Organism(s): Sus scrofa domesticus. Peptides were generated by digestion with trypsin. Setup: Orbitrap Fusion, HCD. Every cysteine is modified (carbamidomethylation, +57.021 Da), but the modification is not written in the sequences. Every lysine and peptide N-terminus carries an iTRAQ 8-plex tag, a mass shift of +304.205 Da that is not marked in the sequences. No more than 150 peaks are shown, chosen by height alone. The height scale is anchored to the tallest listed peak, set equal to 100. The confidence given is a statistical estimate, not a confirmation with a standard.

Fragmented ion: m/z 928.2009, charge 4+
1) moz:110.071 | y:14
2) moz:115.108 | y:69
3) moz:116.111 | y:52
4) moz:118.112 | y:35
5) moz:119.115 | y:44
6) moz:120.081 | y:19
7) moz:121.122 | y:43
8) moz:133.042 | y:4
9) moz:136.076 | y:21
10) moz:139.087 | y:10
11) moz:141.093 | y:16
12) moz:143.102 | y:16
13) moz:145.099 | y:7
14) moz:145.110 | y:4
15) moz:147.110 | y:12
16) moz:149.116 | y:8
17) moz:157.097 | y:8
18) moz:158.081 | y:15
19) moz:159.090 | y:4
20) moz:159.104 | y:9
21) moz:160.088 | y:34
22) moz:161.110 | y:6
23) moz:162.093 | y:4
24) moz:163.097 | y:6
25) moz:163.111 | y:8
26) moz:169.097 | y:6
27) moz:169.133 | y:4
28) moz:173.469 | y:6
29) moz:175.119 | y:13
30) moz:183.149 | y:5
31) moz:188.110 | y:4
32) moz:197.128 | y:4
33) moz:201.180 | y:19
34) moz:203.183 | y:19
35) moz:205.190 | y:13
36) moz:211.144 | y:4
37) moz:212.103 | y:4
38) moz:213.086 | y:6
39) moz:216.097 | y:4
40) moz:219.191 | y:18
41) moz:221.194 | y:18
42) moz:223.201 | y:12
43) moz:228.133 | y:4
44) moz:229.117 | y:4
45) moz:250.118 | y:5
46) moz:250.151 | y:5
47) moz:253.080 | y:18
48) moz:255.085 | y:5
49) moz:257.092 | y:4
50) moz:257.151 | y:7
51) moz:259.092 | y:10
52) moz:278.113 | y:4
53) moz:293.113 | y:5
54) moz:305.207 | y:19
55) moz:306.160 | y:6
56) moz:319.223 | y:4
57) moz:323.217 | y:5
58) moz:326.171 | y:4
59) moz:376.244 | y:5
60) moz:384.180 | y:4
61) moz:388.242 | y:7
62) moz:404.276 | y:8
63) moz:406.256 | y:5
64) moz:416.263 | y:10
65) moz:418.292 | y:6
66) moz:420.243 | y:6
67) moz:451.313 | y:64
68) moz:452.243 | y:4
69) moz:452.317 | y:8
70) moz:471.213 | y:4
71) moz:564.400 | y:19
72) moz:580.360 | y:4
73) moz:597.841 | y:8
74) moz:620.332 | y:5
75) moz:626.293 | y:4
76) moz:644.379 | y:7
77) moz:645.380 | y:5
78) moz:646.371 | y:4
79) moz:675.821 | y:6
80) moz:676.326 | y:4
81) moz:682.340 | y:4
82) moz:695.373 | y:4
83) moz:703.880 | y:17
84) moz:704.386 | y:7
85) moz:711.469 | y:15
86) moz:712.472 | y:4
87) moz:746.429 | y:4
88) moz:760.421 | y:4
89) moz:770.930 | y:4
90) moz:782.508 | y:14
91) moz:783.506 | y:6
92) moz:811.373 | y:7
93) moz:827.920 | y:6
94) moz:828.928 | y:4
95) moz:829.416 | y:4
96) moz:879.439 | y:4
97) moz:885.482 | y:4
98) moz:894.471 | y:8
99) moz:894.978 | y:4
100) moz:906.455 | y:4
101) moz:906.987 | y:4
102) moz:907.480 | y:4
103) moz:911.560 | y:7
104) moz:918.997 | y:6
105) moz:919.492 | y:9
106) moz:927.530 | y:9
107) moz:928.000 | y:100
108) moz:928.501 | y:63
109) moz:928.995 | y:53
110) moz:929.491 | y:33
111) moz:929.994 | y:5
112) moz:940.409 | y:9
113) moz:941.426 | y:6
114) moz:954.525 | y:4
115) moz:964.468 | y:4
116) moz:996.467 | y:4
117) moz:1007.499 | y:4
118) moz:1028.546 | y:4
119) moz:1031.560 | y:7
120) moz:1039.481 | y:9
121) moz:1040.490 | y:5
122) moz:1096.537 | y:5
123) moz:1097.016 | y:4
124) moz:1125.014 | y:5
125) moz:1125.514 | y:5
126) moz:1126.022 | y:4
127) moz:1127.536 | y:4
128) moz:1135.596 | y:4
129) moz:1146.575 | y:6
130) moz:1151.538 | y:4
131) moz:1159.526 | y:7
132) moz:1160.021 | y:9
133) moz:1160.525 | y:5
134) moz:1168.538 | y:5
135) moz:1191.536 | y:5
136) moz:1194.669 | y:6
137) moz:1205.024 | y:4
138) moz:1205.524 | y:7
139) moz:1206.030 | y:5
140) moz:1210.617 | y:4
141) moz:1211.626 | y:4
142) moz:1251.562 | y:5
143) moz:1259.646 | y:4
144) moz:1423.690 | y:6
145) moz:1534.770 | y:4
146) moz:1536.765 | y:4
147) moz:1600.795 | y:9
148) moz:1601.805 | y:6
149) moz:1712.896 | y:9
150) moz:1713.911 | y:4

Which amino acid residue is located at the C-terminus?
K = lysine.

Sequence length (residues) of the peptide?
Length: 27 residues.

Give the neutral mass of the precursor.
3708.774 Da, found by subtracting 1.00728 from the m/z and multiplying the difference by 4.

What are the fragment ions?
451.313 y1, 564.400 y2, 711.469 y3, 782.508 y4, 911.560 y5, 452.243 b1, 682.340 b3, 811.373 b4, 940.409 b5, 1039.481 b6, 1168.538 b7, 1125.014 b18++, 1205.024 b19++, 1251.562 b8-H2O, 1534.770 b11-H2O, 110.071 immonium H, 133.042 immonium C(cam), 136.076 immonium Y, 115.108 tag reporter, 116.111 tag reporter, 118.112 tag reporter, 119.115 tag reporter, 121.122 tag reporter, 452.317 y1 isotope, 712.472 y3 isotope, 783.506 y4 isotope, 1040.490 b6 isotope, 1125.514 b18++ isotope, 1126.022 b18++ 2nd isotope, 1205.524 b19++ isotope, 1206.030 b19++ 2nd isotope

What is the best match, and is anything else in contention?
- M(ox)TEEEVETVLAGHEDSNGCINYEAFLK | firm, 99%

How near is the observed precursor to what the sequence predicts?
The error is -0.1 ppm relative to the theoretical m/z of 928.2010.

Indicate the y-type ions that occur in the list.
y1, y2, y3, y4 and y5.